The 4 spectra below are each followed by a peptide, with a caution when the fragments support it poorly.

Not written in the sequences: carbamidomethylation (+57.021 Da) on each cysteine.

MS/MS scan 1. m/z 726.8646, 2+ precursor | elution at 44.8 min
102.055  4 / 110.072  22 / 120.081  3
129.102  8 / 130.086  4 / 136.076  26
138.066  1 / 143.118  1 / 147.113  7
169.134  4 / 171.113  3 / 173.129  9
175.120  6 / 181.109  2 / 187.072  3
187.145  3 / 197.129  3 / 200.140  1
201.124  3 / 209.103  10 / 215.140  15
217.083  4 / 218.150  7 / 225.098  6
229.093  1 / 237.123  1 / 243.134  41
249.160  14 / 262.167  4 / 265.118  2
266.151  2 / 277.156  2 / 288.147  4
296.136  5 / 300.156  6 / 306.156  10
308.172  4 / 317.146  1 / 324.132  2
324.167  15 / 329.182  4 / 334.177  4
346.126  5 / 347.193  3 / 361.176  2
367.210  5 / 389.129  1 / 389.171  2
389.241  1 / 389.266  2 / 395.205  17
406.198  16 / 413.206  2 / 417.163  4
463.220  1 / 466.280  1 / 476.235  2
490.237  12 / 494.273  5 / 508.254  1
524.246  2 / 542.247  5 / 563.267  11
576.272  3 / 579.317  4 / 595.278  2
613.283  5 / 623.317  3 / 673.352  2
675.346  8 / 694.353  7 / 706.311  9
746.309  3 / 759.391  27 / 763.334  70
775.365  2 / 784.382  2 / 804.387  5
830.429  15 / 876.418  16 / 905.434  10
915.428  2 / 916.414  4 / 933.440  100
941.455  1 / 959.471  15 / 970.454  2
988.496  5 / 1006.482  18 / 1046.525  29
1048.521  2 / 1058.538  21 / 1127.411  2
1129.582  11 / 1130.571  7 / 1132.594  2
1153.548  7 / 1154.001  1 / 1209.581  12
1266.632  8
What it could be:
* VSHAVEAPVSEEAK	90%
Matched intensity: 33%; Protein: Flagellar filament outer layer protein (flaA, A0A0B7GZY3); Cleavage: one end was not made by the enzyme
What each peak is: 102.055 immonium E; 110.072 immonium H; 129.102 y1-H2O; 130.086 y1-NH3; 147.113 y1; 200.140 y2-H2O; 201.124 y2-NH3; 218.150 y2; 296.136 int SHA; 300.156 int AVE; 306.156 b3-H2O; 308.172 int HAV; 324.167 b3; 329.182 y3-H2O; 346.126 int SEE; 347.193 y3; 367.210 a4; 395.205 b4; 413.206 int PVSE; 417.163 int SEEA; 466.280 a5; 476.235 y4; 494.273 b5; 542.247 int PVSEE; 563.267 y5; 613.283 int PVSEEA; 623.317 b6; 694.353 b7; 759.391 y7; 830.429 y8; 941.455 y9-H2O; 959.471 y9; 1058.538 y10; 1129.582 y11; 1266.632 y12

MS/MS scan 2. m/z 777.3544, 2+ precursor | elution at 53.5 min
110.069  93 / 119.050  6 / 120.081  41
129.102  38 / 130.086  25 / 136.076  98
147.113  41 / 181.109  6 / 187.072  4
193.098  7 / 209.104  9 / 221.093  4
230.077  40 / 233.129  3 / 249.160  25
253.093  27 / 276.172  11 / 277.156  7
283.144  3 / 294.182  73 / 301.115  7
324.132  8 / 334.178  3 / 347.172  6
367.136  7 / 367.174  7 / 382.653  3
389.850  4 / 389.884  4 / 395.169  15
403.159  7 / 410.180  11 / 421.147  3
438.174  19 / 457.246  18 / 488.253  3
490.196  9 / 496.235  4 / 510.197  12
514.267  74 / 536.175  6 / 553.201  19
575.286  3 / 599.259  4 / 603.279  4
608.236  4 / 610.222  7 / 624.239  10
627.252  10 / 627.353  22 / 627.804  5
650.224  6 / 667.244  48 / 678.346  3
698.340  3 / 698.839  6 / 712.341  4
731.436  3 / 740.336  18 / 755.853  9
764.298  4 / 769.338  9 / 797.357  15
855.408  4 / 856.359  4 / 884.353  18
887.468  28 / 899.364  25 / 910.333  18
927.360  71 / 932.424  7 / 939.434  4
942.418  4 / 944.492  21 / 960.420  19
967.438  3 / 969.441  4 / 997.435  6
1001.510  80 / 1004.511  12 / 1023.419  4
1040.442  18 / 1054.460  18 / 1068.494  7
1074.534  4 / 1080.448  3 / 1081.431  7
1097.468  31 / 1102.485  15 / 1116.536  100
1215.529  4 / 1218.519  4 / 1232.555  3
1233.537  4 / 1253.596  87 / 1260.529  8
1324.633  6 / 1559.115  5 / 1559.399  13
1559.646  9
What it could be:
* (carb)-DAAHDGGPYIGYFK	80%
What each peak is: 110.069 immonium H; 120.081 immonium F; 129.102 y1-H2O; 130.086 y1-NH3; 136.076 immonium Y; 147.113 y1; 181.109 int AH-CO; 193.098 int GY-CO; 209.104 int AH; 221.093 int GY; 230.077 b2; 253.093 int HD; 276.172 y2-H2O; 277.156 y2-NH3; 294.182 y2; 301.115 b3; 324.132 int AHD; 334.178 int YIG; 367.136 int HDGG; 382.653 b8++; 395.169 int AAHD; 410.180 a4; 438.174 b4; 457.246 y3; 514.267 y4; 553.201 b5; 610.222 b6; 627.353 y5; 667.244 b7; 698.340 y13++; 764.298 b8; 887.468 y7; 899.364 a9; 927.360 b9; 944.492 y8; 1001.510 y9; 1040.442 b10; 1097.468 b11; 1116.536 y10; 1253.596 y11; 1260.529 b12; 1324.633 y12

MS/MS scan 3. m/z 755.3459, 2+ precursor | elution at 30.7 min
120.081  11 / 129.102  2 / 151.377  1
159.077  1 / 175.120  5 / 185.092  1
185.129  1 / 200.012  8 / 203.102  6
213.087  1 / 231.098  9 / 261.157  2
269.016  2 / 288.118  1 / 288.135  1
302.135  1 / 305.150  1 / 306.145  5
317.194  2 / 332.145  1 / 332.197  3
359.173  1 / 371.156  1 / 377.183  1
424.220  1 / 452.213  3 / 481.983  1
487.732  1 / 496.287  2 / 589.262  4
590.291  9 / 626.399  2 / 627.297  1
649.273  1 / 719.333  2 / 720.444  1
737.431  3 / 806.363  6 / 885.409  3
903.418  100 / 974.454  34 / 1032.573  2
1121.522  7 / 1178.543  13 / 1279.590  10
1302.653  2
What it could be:
* TETGFAPSEGSEAAR	99%
Matched intensity: 86%; Protein: Flagellar filament outer layer protein (flaA, A0A0B7GZY3); Cleavage: one end was not made by the enzyme
What each peak is: 120.081 immonium F; 159.077 int TG; 175.120 y1; 185.092 int PS; 203.102 a2; 213.087 b2-H2O; 231.098 b2; 288.118 int ETG; 288.135 int TGF-H2O; 306.145 int TGF; 317.194 y3; 332.145 b3; 371.156 b4-H2O; 377.183 int TGFA; 452.213 y9++; 487.732 y10++; 589.262 b6-H2O; 590.291 y6; 719.333 y7; 806.363 y8; 885.409 y9-H2O; 903.418 y9; 974.454 y10; 1121.522 y11; 1178.543 y12; 1279.590 y13

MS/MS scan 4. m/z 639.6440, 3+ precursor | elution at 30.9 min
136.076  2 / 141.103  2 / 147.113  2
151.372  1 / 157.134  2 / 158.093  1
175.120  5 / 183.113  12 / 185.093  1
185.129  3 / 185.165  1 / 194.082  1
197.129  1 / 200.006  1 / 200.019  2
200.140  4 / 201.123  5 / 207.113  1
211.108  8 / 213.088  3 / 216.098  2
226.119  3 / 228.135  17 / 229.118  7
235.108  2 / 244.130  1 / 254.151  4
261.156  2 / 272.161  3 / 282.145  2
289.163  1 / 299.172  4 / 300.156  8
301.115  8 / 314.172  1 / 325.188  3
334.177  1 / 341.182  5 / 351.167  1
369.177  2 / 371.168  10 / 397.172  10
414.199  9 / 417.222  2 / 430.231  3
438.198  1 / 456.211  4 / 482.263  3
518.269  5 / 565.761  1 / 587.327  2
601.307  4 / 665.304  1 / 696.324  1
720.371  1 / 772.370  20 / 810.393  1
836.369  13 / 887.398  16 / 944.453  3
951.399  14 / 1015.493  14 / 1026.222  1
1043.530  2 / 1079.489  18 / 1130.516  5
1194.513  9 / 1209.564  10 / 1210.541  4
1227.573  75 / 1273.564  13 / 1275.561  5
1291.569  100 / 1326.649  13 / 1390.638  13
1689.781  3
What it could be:
* LNADIVPDKN(deam)GNM(ox)TQNR	99%
Matched intensity: 81%; Protein: Flagellar filament outer layer protein (flaA, A0A0B7GZY3)
What each peak is: 158.093 y1-NH3; 175.120 y1; 185.093 int PD-CO; 197.129 int VP; 200.140 a2; 201.123 int DI-CO; 211.108 b2-NH3; 213.088 int PD; 228.135 b2; 229.118 int DI; 244.130 int DK; 282.145 b3-NH3; 289.163 y2; 299.172 b3; 300.156 int ADI; 301.115 int NAD; 341.182 int PDK; 397.172 b4-NH3; 414.199 b4; 417.222 y3; 456.211 int PDKN(deam); 518.269 y4; 601.307 y5-CH4SO; 665.304 y5; 772.370 y7-CH4SO; 836.369 y7; 887.398 y8-CH4SO; 951.399 y8; 1015.493 y9-CH4SO; 1079.489 y9; 1130.516 y10-CH4SO; 1194.513 y10; 1227.573 y11-CH4SO; 1273.564 y11-H2O; 1291.569 y11; 1326.649 y12-CH4SO; 1390.638 y12; 1689.781 y15

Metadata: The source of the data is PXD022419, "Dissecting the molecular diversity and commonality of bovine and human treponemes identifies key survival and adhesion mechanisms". Cell pellets lysed in SDS/DTT with heating and sonication, FASP digestion with trypsin, desalted; nanoLC on a 50 cm C18 column with a 90 min gradient; Q Exactive data-dependent top-10 HCD. Conditions of this sample: organism: Treponema phagedenis; material: cell pellet. The proteins were cleaved with trypsin. Data were collected on Q Exactive.